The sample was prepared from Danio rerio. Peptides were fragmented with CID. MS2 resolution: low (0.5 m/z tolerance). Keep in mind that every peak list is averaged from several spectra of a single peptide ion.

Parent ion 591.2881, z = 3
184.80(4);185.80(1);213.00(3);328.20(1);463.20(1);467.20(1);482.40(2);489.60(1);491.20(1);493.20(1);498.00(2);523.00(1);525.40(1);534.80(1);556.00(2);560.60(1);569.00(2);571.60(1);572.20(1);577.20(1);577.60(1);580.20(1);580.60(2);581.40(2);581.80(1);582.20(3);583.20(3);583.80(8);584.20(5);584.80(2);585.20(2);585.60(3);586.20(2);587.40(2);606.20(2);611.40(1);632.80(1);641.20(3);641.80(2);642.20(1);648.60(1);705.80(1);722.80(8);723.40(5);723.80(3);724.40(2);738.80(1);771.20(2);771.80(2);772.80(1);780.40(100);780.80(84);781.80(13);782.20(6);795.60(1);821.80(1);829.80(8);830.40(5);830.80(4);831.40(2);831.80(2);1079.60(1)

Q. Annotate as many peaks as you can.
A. 583.80 is y10 2+, 641.20 is y11 2+ +D, 722.80 is y12 2+ +Y, 780.40 is y13 2+ +D, 829.80 is y14 2+ +V, 213.00 is b2 +IV, 581.40 is b10 2+, 585.60 is prec-H2O 3+

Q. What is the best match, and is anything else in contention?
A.
  IVDYDGNRDLETFSK (0.99)

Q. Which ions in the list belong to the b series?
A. b2 and b10.